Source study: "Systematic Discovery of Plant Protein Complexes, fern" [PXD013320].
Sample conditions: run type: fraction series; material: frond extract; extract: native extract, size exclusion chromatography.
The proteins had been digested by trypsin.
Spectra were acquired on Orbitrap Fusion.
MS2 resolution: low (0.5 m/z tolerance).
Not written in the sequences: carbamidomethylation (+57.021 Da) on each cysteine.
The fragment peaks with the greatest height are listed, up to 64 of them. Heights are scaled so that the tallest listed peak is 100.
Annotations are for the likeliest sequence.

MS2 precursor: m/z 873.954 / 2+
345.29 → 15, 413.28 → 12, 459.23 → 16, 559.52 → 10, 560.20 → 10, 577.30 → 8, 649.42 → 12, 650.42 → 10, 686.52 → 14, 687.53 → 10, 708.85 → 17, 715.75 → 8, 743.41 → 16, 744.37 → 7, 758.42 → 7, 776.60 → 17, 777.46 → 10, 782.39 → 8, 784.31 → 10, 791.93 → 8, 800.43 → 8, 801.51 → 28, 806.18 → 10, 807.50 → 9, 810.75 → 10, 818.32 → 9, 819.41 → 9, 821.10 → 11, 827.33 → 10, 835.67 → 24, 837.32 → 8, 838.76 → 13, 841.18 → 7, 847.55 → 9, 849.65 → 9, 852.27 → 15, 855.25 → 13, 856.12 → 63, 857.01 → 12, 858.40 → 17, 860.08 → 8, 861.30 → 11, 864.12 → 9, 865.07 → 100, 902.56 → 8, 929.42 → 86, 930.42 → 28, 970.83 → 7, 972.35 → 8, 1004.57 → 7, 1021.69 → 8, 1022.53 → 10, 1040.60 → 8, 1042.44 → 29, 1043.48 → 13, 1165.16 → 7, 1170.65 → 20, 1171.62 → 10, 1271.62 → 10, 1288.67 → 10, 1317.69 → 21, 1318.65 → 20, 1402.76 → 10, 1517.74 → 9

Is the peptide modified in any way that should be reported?
No reportable modification.

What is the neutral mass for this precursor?
The value is 1745.893 Da, the product of (m/z − 1.00728) and 2.

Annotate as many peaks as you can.
y3 +PTK: 345.29
y4 +N: 459.23
y6 +NI: 686.52
y7 +G: 743.41
y9 +GE: 929.42
y10 +I: 1042.44
y11 +Q: 1170.65
y12 +F: 1317.69
y13^2 +I: 715.75
y14 +S: 1517.74
b5: 577.30
b7 +QI: 818.32
b9 +GE: 1004.57
b12 +GNI: 1288.67
b13 +N: 1402.76
b4-NH3: 413.28
b5-NH3: 560.20
b7-H2O: 800.43
b7-NH3: 801.51
b8-NH3: 858.40
b12-NH3: 1271.62
prec-H2O^2: 865.07
y7 M+1: 744.37
y9 M+1: 930.42
y11 M+1: 1171.62
y12 M+1: 1318.65

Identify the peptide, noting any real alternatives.
* QTSIFQIGEGNINPTK [0.99]